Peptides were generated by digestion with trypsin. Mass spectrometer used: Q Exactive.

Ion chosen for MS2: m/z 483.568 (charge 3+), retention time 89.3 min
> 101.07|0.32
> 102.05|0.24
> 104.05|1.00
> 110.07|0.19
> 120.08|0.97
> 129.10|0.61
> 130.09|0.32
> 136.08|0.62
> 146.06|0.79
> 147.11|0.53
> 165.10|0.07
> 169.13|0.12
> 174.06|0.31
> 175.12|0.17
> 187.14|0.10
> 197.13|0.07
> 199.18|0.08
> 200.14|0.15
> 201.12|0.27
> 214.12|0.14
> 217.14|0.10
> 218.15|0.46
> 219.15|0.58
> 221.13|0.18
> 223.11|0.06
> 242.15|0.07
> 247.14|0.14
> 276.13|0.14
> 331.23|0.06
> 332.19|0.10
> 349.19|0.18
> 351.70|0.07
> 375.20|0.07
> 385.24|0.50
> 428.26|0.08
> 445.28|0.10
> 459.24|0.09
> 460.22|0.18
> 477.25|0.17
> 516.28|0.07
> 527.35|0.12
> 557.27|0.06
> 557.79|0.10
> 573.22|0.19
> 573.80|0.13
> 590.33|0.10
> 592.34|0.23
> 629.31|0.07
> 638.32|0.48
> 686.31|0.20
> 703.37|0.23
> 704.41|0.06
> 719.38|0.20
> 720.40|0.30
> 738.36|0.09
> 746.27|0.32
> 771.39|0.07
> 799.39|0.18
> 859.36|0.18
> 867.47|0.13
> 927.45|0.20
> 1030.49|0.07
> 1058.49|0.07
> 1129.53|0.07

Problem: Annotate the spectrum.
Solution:
101.07,imm Q
102.05,imm E
104.05,imm M
129.10,y1-H2O
130.09,y1-NH3
146.06,a1
147.11,y1
174.06,b1
200.14,y2-H2O
201.12,y2-NH3
218.15,y2
349.19,y3
459.24,y4-H2O
460.22,y4-NH3
477.25,y4
516.28,y9++
573.80,y10++
590.33,y5
629.31,y11-H2O++
638.32,y11++
746.27,b6
859.36,b7

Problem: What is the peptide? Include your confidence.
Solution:
- [Acetyl]-MEDRGDLIQMAK (0.99)
Probably co-isolated: VFQFLNAK (2+, m/z 483.77): b2 247.14, y3 332.19, b3 375.20, y4 445.28, y5 592.34, y6 720.40, y7 867.47